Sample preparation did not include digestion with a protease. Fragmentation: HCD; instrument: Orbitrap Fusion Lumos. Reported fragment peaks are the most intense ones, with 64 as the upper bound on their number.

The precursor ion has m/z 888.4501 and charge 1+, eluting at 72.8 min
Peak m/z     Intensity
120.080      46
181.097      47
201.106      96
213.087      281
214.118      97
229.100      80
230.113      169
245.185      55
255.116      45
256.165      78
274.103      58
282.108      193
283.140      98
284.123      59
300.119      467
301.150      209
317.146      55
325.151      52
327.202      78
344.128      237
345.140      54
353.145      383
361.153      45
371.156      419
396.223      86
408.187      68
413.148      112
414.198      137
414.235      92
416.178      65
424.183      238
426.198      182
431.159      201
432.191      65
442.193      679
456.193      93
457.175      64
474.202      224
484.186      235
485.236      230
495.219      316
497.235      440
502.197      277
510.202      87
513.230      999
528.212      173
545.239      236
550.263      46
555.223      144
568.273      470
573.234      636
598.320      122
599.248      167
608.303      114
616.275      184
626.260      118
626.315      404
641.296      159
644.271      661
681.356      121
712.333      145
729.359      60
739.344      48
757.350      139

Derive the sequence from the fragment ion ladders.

The precursor sits at m/z 888.4501 with charge 1+, so the neutral mass is 887.443 Da.

b series, read from the N-terminus, beginning at a proton (1.007):
b2 229.100: +228.093 = a mass that would fit D + L/I, or E + V, or M + P, or N + N
b3 344.128: +115.028 = D
b4 431.159: +87.031 = S
b5 502.197: +71.038 = A
b6 573.234: +71.037 = A
b7 644.271: +71.037 = A
b8 757.350: +113.079 = L/I
(MH+ - H2O) less the final b ion: 113.09 = L/I

These steps get as far as (228.093 Da)DSAAALL, leaving the gaps open. Leu and Ile weigh the same, so both are written L.

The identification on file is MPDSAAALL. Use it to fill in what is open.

228.093 = MP (calculated 228.093)
Whole peptide: calculated 887.442 Da, measured 887.443.

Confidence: very strong
Fragment matches:
a2: 201.106
int AAA: 214.118
b2: 229.100
int SAA: 230.113
y2: 245.185
int AAL: 256.165
int DSA: 274.103
int PDS-18: 282.108
int PDS: 300.119
int SAAA: 301.150
int AAAL: 327.202
b3: 344.128
int DSAA: 345.140
int PDSA: 371.156
b4-18: 413.148
b4: 431.159
int PDSAA: 442.193
a5: 474.202
b5-18: 484.186
b5: 502.197
int PDSAAA: 513.230
a6: 545.239
b6-18: 555.223
b6: 573.234
a7: 616.275
b7-18: 626.260
b7: 644.271
a8: 729.359
b8-18: 739.344
b8: 757.350